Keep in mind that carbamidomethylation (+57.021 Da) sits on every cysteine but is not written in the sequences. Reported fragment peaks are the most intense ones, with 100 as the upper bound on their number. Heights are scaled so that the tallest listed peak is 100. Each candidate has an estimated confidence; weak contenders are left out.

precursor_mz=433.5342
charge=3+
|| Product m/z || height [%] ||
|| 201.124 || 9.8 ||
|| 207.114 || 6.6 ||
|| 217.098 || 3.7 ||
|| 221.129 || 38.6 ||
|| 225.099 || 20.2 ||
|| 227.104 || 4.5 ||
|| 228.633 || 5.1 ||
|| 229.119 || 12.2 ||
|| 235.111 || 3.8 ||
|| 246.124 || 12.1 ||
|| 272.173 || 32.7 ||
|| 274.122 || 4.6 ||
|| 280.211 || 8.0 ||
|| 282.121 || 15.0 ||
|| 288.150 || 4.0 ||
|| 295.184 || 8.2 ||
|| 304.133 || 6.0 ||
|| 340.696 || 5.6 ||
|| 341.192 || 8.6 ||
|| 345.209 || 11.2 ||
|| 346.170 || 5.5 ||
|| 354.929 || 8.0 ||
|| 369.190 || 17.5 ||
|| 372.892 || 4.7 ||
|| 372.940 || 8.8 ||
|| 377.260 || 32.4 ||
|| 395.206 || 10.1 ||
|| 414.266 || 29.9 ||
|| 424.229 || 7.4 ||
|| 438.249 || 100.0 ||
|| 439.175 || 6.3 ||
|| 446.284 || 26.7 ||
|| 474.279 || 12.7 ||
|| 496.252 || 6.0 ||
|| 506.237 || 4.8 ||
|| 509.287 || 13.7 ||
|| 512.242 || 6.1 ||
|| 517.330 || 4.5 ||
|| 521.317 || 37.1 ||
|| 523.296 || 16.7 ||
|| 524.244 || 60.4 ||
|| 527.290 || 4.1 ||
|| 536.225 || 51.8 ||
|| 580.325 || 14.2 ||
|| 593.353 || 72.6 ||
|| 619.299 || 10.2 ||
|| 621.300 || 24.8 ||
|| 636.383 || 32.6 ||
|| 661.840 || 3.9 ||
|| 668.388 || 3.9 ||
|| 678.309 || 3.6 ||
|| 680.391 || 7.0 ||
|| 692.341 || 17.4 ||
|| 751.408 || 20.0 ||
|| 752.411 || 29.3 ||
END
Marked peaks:
225.099  b2
227.104  internal-EP
272.173  y2
282.121  b3
304.133  y5^2+
341.192  y3-H3PO4
395.206  b4
438.249  y4-H3PO4
439.175  y3
496.252  a5
506.237  b5-H2O
509.287  y5-H3PO4
524.244  b5
536.225  y4
580.325  y6-H3PO4
621.300  b6
678.309  y6
692.341  b7
Top hit: SHGLEPAAPS[Phospho]PR
How sure: confident
Modifications: phosphorylation on S10
Elemental formula: C52H84N17O20P
Calculated mass: 1297.5816 Da
Precursor mass error: -0.6 ppm
Explained intensity: 43%
Cleavages seen: 9 of 11
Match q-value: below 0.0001
Organism: Homo sapiens
Measured neutral mass: 1297.581 Da
Order not fixed by the main ion series: S1-H2, P11-R12

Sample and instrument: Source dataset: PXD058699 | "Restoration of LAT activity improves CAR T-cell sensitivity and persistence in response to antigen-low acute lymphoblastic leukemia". Source species: Homo sapiens. Peptides were generated by digestion with trypsin. The peptides were measured on Q Exactive HF-X. The software merged each recognised isotope cluster into one peak at charge 1.